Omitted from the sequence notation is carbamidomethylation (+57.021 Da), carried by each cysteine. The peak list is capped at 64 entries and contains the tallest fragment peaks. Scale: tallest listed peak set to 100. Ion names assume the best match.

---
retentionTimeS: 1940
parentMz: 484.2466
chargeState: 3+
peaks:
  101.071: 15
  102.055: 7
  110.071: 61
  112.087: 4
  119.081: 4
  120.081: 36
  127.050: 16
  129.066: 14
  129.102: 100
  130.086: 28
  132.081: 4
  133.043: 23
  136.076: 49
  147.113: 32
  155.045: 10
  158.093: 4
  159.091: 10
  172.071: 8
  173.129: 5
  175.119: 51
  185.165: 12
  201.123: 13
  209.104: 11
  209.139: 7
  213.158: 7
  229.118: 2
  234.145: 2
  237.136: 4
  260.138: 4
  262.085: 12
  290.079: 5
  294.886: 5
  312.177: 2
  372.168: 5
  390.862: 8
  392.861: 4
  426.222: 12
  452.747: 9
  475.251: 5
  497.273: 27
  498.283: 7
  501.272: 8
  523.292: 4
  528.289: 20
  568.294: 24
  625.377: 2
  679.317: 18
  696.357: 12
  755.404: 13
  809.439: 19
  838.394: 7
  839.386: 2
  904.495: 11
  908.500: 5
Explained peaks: 101.07: immonium Q; 110.07: immonium H; 112.09: immonium R-NH3; 136.08: immonium Y; 155.05: b2-NH3; 158.09: y1-NH3; 172.07: b2; 175.12: y1; 312.18: y2; 372.17: internal YAH; 426.22: y3; 523.29: y9 2+; 568.29: y5; 679.32: y6-NH3; 696.36: y6; 809.44: y7; 908.50: y8
Candidates, best first: {"GNYAHVLQAANHR": "99%"}
Formula: C62H95N23O18
Monoisotopic mass: 1449.7225 Da
Share of listed intensity explained: 38%
Bonds covered: 9 of 12
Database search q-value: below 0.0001
Precursor neutral mass: 1449.718 Da
Order not shown by the fragments: G1-N2, Y3-A4

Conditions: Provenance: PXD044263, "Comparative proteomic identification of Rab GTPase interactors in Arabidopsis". Material from Arabidopsis thaliana was analysed. Sample conditions: strain: Col-0; material: roots; treatment: naphthyl acetic acid; dose: 5 µM; time: 3 days after treatment (17 days growth); medium: 0.3x Murashige and Skoog, 1% sucrose, liquid; extract: anti-GFP co-immunoprecipitation of crosslinked microsomes. The digestion used trypsin. Which instrument? Q Exactive.